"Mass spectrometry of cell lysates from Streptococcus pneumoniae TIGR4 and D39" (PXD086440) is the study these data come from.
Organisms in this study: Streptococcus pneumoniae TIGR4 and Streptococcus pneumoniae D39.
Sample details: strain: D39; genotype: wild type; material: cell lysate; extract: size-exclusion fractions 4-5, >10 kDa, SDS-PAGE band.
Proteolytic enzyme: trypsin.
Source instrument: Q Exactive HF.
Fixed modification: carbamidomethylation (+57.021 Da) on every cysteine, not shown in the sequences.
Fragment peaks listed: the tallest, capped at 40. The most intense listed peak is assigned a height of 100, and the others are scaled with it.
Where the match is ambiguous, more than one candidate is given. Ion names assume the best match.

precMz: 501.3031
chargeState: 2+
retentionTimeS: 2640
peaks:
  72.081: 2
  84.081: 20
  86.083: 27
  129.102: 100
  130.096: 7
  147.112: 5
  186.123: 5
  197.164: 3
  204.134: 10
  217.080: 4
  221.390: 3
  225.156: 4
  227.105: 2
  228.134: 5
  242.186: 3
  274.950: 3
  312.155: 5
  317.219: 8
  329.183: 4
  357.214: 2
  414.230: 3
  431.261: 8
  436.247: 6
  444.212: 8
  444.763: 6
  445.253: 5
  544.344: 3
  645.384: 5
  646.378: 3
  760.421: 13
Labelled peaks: K-NH3 immonium 84.081, y(1)-H2O+ 129.102, y(1)+ 147.112, y(2)-H2O+ 186.123, y(2)+ 204.134, b(2)-NH3+ 225.156, b(2)+ 242.186, y(3)+ 317.219, int(TLN) 329.183, b(3)+ 357.214, y(4)-NH3+ 414.230, y(4)+ 431.261, y(8)-NH3++ 436.247, int(DTLN) 444.212, y(8)++ 444.763, y(5)+ 544.344, y(6)+ 645.384, y(7)+ 760.421
Call: LKDTLNLGK - 0.99
PTMs: none
Molecular formula: C44H80N12O14
Error: -0.0 ppm
Explained intensity: 76%
Bond coverage: 8 of 8
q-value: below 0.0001
Neutral mass: 1000.592 Da
Residues whose order the peaks leave open: none